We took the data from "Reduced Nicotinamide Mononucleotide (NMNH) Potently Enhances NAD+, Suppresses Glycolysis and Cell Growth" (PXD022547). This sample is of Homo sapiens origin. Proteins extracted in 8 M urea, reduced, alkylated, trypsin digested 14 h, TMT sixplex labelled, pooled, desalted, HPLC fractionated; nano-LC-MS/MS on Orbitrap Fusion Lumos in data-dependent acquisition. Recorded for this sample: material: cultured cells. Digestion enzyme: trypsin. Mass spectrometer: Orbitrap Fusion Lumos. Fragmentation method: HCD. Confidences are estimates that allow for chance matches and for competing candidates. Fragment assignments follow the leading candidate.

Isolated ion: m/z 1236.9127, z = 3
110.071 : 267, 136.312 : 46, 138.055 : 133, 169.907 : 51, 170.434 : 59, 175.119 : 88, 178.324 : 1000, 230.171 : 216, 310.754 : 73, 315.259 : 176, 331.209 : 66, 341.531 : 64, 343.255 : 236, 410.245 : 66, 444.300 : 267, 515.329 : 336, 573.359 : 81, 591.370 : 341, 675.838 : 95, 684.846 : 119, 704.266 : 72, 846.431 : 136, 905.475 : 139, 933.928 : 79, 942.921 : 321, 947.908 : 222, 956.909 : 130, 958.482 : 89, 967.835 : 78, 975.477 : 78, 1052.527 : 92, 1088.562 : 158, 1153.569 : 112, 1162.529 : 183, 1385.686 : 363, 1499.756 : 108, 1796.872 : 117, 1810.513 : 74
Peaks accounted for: 175.119 y1 +R; 331.209 y3 +GV; 515.329 y5 +AL; 846.431 y8 +ESD; 975.477 y9 +E; 1088.562 y10 +L; 1385.686 y13 +PAE; 1499.756 y14 +N; 1796.872 y17 +PLS; 343.255 b1 +[+229.1629]-I; 444.300 b2 +T; 591.370 b3 +F; 905.475 b6 +PGC[+57.0215]; 1052.527 b7 +F; 1153.569 b8 +T; 956.909 b14^2; 1162.529 b18^2; 684.846 y13-17^2; 958.482 y18-18^2; 573.359 b3-18; 947.908 b14-18^2; 315.259 a1; 110.071 immonium H; 230.171 cleaved tag
Top candidate: [+229.1629]-ITFPGC[+57.0215]FTNTC[+57.0215]C[+57.0215]SHPLSNPAELEESDALGVR (near certain, 99%)
Modifications: a TMT 6/10/11-plex tag on the N-terminus, carbamidomethylation on C6, carbamidomethylation on C11 and carbamidomethylation on C12
Share of listed intensity explained: 65%
Bond coverage: 15 of 30
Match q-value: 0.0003
Organism: Homo sapiens
Measured neutral mass: 3707.716 Da